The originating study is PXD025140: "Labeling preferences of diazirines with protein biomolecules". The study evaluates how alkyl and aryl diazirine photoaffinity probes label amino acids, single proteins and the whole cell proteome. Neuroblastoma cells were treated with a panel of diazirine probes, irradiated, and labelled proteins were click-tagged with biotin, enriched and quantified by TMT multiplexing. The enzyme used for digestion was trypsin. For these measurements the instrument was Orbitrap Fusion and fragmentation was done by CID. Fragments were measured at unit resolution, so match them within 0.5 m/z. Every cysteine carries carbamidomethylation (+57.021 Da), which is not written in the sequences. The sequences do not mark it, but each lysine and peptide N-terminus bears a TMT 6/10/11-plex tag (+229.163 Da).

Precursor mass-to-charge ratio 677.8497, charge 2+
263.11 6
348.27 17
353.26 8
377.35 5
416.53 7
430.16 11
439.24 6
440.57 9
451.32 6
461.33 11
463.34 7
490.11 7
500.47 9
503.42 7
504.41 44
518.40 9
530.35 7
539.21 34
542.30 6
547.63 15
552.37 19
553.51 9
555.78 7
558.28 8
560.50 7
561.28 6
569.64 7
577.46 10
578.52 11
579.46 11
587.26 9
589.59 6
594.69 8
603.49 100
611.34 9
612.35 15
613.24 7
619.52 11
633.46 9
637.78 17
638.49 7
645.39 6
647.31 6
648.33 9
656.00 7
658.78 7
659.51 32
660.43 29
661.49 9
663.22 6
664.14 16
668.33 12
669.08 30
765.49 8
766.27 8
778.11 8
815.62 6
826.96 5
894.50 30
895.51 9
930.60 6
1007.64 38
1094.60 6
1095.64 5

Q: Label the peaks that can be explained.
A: [(348.27, "y3"), (461.33, "y4"), (377.35, "b1"), (577.46, "b3"), (765.49, "b5"), (894.50, "b6"), (1007.64, "b7"), (1094.60, "b8"), (669.08, "prec-H2O^2"), (895.51, "b6 13C"), (1095.64, "b8 13C")]

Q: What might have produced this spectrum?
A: FAESTEISEL (prob. 99%)

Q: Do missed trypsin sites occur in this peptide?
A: No site was missed.

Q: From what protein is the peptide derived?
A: Thioredoxin domain-containing protein 12 (TXNDC12, O95881), residues 76 to 85.